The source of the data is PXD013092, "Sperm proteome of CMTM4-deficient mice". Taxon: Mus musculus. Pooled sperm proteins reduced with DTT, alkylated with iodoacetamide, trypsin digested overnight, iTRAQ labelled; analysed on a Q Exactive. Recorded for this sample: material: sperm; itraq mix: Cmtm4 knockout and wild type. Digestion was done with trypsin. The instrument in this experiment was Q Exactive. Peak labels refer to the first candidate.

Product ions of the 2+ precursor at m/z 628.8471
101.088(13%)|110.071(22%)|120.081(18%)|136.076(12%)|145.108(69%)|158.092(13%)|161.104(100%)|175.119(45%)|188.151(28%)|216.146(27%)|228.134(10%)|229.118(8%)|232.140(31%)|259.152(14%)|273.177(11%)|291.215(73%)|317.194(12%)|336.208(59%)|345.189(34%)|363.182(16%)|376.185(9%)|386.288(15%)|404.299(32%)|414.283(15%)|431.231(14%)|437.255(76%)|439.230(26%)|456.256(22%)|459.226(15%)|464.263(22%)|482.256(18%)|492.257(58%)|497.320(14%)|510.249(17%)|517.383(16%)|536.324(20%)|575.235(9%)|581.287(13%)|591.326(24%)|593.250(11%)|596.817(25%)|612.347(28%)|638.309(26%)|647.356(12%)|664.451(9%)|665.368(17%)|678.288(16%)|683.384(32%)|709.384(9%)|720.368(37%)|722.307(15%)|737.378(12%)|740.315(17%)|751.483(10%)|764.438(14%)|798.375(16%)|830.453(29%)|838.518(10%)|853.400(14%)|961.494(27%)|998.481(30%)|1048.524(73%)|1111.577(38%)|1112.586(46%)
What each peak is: 291.215: y1 +K[iTRAQ4plex]; 404.299: y2 +I; 517.383: y3 +L; 664.451: y4 +F; 751.483: y5 +S; 838.518: y6 +S; 259.152: b1 +[iTRAQ4plex]-N; 593.250: b4 +C[Carbamidomethyl]SS; 740.315: b5 +F; 853.400: b6 +L; 386.288: y2-H2O; 575.235: b4-H2O; 722.307: b5-H2O; 120.081: imm F; 145.108: cleaved tag
Leading candidate: [iTRAQ4plex]-NC[Carbamidomethyl]SSFLIK[iTRAQ4plex], 99%
Molecular formula: C50[13C]6H93N13[15N]2O15S; Calculated monoisotopic mass: 1255.6838 Da; Error: -3.3 ppm; Bonds covered: 7 of 7; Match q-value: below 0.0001; From protein: Large ribosomal subunit protein eL28 (Rpl28, P41105); Organism: Mus musculus; Neutral mass: 1255.680 Da; Residues the ladder does not order: none